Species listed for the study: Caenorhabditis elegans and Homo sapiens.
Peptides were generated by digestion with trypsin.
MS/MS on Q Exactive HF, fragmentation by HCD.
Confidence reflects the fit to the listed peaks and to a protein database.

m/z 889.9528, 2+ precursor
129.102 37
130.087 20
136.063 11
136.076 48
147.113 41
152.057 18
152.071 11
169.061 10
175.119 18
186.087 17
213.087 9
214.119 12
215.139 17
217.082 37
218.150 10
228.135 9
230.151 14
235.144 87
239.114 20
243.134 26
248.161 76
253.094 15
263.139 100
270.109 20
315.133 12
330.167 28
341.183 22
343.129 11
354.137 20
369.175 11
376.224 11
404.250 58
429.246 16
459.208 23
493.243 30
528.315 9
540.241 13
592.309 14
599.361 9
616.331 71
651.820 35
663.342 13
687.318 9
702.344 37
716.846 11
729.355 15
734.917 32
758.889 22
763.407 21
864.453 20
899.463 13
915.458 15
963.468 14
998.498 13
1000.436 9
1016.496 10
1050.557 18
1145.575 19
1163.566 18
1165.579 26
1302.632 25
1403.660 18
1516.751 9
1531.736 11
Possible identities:
1. YVITHDK[Carboxymethyl]TFPDGVTK [moderate, 75%]
Neutral mass: 1777.891 Da
Annotated peaks: 129.10 is y1-H2O, 130.09 is y1-NH3, 136.08 is Imm-Y, 147.11 is y1, 213.09 is internal PD, 215.14 is internal IT, 230.15 is y2-H2O, 235.14 is a2, 239.11 is internal TH, 248.16 is y2, 253.09 is internal HD, 263.14 is b2, 270.11 is internal PDG, 369.18 is internal PDGV, 376.22 is b3, 404.25 is y4, 540.24 is internal THDK[Carboxymethyl], 616.33 is y6, 651.82 is y11²⁺, 702.34 is y12²⁺, 716.85 is b12²⁺, 729.36 is b6, 758.89 is y13²⁺, 763.41 is y7, 864.45 is y8, 915.46 is b7, 998.50 is b8-H2O, 1016.50 is b8, 1050.56 is y9, 1145.58 is b9-H2O, 1163.57 is b9, 1165.58 is y10, 1302.63 is y11, 1403.66 is y12, 1516.75 is y13, 1531.74 is b13